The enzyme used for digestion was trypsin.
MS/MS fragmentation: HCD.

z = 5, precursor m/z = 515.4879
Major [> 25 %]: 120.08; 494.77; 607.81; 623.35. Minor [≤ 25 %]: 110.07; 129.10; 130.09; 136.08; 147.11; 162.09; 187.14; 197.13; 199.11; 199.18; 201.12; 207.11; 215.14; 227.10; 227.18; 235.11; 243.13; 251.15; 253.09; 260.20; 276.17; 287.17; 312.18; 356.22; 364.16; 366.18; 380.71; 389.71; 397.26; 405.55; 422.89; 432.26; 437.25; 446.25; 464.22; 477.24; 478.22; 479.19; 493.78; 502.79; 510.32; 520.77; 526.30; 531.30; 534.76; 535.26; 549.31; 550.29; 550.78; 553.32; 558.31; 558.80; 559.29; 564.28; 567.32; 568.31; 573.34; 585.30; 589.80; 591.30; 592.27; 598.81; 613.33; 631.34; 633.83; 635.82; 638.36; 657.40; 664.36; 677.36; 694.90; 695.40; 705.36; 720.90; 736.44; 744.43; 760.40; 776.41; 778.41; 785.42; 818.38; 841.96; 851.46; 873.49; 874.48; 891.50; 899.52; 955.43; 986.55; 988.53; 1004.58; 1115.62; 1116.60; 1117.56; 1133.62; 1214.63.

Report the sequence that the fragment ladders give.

Neutral mass 2572.403 Da (precursor m/z 515.4879, 5+).

y series, reading in from the C-terminus, initial value water plus a proton (19.018):
y1 147.11: +128.09 = K
y2 260.20: +113.09 = L/I
y3 397.26: +137.06 = H
y4 526.30: +129.04 = E
y5 623.35: +97.05 = P
y6 736.44: +113.09 = L/I
y7 851.46: +115.02 = D
y8 988.53: +137.07 = H
y9 1117.56: +129.03 = E
y10 1214.63: +97.07 = P
The gap from the last y ion to the whole peptide (MH+) is 1358.78, which corresponds to an unread stretch

Series: b; read from: N-terminus; start: a proton (1.007):
b2 235.11: +234.10 = possibly A + Y, or F + S, or H + P
b ion 549.31: +314.20 = an unread stretch
b ion 677.36: +128.05 = Q
b ion 778.41: +101.05 = T
b ion 891.50: +113.09 = L/I
b ion 1004.58: +113.08 = L/I
b ion 1133.62: +129.04 = E

b 1133.62 plus y 1214.63 differs from the neutral mass plus two protons by 226.17 = a gap consistent with L/I + L/I

Together the steps give [gap 234.10][gap 314.20]QTLLE[gap 226.17]PEHDLPEHLK, with each open stretch written as its mass. Each L may be isoleucine.

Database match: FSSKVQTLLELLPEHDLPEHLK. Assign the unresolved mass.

The gap of 234.10 is FS, calculated 234.100.
The gap of 314.20 is SKV, calculated 314.195.
The gap of 226.17 is LL, calculated 226.168.
Total: 2572.390 Da calculated, 2572.403 Da from the precursor.

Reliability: 99%
Peak labels:
  110.07 imm(H)
  120.08 imm(F)
  129.10 y1-H2O+
  130.09 y1-NH3+
  147.11 y1+
  187.14 internal-TL-CO
  197.13 internal-TL-H2O
  199.11 internal-PE-CO
  199.18 internal-LL-CO
  207.11 a2+
  215.14 internal-TL
  227.10 internal-PE
  227.18 internal-LL
  235.11 b2+
  243.13 internal-LE
  251.15 internal-HL
  253.09 internal-HD
  260.20 y2+
  312.18 y5++
  356.22 internal-LLE
  364.16 internal-PEH
  366.18 internal-HDL
  380.71 b7-H2O++
  389.71 b7++
  397.26 y3+
  405.55 y10+++
  437.25 b8-H2O++
  446.25 b8++
  477.24 internal-LPEH
  479.19 internal-PEHD
  493.78 b9-H2O++
  494.77 y8++
  502.79 b9++
  526.30 y4+
  531.30 b5-H2O+
  549.31 b5+
  558.31 b10-H2O++
  559.29 y9++
  567.32 b10++
  592.27 internal-PEHDL
  598.81 y10-H2O++
  607.81 y10++
  613.33 b16+++
  623.35 y5+
  664.36 y11++
  677.36 b6+
  720.90 y12++
  736.44 y6+
  760.40 b7-H2O+
  776.41 y13-H2O++
  778.41 b7+
  785.42 y13++
  841.96 y14++
  851.46 y7+
  873.49 b8-H2O+
  891.50 b8+
  988.53 y8+
  1004.58 b9+
  1115.62 b10-H2O+
  1116.60 b10-NH3+
  1117.56 y9+
  1133.62 b10+
  1214.63 y10+